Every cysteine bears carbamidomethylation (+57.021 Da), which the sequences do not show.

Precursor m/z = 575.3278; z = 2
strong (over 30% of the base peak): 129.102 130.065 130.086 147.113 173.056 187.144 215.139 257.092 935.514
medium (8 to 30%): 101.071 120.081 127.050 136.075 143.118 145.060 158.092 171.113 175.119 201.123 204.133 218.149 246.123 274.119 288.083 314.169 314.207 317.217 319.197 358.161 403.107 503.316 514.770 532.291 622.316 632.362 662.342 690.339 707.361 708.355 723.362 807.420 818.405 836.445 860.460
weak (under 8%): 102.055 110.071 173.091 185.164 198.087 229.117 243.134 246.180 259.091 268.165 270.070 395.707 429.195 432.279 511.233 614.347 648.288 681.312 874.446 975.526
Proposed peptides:
1) TIVLTPEQVK, carrying a sodium ion in place of a proton (+21.982 Da) at an undetermined site: 0.90
Source protein: Photosystem II extrinsic protein V (psbV, A0T0C6)
What each peak is: 101.071 = imm. Q | 129.102 = y1-H2O | 130.086 = y1-NH3 | 147.113 = y1 | 187.144 = a2 | 215.139 = b2 | 246.180 = y2 | 314.207 = b3 | 622.316 = y5 | 723.362 = y6 | 836.445 = y7 | 935.514 = y8

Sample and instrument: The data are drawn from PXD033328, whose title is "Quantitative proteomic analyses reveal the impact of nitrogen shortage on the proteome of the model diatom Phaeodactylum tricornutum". In terms of species, the sample is from Phaeodactylum tricornutum. Conditions of this sample: strain: Pt1 CCMP2561; material: cells; time: 7 days. The digesting enzyme was trypsin. Instrument: Q Exactive HF; fragmentation: HCD.